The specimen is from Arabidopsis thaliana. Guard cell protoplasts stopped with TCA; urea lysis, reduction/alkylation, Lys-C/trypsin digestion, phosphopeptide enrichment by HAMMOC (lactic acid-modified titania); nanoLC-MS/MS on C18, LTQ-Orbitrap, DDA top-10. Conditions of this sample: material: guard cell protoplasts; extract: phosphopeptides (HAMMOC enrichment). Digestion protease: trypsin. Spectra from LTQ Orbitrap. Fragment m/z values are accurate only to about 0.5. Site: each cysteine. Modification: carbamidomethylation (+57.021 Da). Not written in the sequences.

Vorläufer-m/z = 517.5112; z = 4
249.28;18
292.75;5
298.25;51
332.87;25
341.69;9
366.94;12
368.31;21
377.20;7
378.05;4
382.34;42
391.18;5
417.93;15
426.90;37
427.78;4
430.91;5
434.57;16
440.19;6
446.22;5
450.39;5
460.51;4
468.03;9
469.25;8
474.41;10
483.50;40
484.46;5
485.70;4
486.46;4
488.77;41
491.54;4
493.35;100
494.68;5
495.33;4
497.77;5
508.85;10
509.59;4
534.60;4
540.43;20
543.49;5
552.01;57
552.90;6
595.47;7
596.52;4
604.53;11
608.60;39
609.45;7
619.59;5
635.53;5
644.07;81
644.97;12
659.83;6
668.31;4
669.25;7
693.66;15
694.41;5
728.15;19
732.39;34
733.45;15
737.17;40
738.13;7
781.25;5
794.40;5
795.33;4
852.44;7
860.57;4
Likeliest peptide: RRS[+79.9663]DSVAINQKPNAGFAR
ID confidence: 90%
Not ruled out: RRSDS[+79.9663]VAINQKPNAGFAR (5%)
Too few site-determining ions to place the modification firmly.
Modifications: phosphorylation on S3
Elemental formula: C83H140N31O29P
Theoretical neutral mass: 2066.0171 Da
Mass error: -0.7 ppm
Intensity explained: 70%
Bonds covered: 10 of 17
Residues the ladder does not order: R1-S3, P12-A14, G15-R18
Fragment assignments (best match): 249.28 -> b4-H3PO4 2+; 292.75 -> b5-H3PO4 2+; 298.25 -> b4 2+; 341.69 -> b5 2+; 366.94 -> y7 2+; 368.31 -> y10 3+; 382.34 -> b3-H3PO4 or b6-H2O 2+; 426.90 -> b7 2+; 434.57 -> b8-H3PO4 2+; 450.39 -> y4; 483.50 -> b8 2+; 493.35 -> precursor-H3PO4 4+; 540.43 -> b9 2+; 552.01 -> y10 2+; 604.53 -> b10 2+; 608.60 -> y11 2+; 619.59 -> b11-H3PO4 2+; 644.07 -> y12 2+; 693.66 -> y13 2+; 732.39 -> y7; 733.45 -> y7 isotope; 737.17 -> y14 2+; 781.25 -> b6; 794.40 -> y15 2+; 852.44 -> b7; 860.57 -> y8